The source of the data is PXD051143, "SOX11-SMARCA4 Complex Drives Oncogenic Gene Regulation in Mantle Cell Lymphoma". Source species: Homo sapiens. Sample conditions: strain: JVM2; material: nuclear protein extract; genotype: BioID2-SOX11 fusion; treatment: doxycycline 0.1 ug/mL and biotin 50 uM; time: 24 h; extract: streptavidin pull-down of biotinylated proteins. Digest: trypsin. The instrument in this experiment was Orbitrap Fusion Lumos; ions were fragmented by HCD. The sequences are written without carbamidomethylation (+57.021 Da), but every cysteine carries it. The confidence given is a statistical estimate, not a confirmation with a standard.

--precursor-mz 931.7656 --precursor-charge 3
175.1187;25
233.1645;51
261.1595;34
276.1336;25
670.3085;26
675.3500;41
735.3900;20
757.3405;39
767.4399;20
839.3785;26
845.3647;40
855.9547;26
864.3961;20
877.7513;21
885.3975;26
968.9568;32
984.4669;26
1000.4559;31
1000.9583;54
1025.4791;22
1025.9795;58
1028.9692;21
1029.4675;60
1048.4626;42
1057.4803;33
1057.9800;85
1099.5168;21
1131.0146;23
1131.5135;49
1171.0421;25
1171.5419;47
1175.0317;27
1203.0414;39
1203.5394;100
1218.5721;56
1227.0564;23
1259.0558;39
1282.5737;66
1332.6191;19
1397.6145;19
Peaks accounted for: 175.1187 y1 +R | 670.3085 y5 | 757.3405 y6 +S | 885.3975 y7 +Q | 1048.4626 y8 +Y | 1282.5737 y10 +PH | 1000.4559 y16 2+ | 1028.9692 y17 2+ +G | 1057.4803 y18 2+ +G | 1131.0146 y19 2+ +F | 1203.0414 y21 2+ +GS | 261.1595 b2 +IF | 984.4669 y8-CH4SO | 1218.5721 y10-CH4SO | 1332.6191 y11-CH4SO | 1025.4791 y18-CH4SO 2+ | 1171.0421 y21-CH4SO 2+ | 233.1645 a2 | 1000.9583 y16 2+ iso1 | 1131.5135 y19 2+ iso1 | 1171.5419 y21-CH4SO 2+ iso1 | 1203.5394 y21 2+ iso1
Likeliest peptide: IFQGSFGGPTLYENPHYQSPNM(ox)HR
Match confidence: near certain
Modifications: oxidation on M22
Elemental formula: C125H177N35O37S
Calculated mass: 2792.2765 Da
Precursor error: -0.6 ppm
Bond coverage: 12 of 23
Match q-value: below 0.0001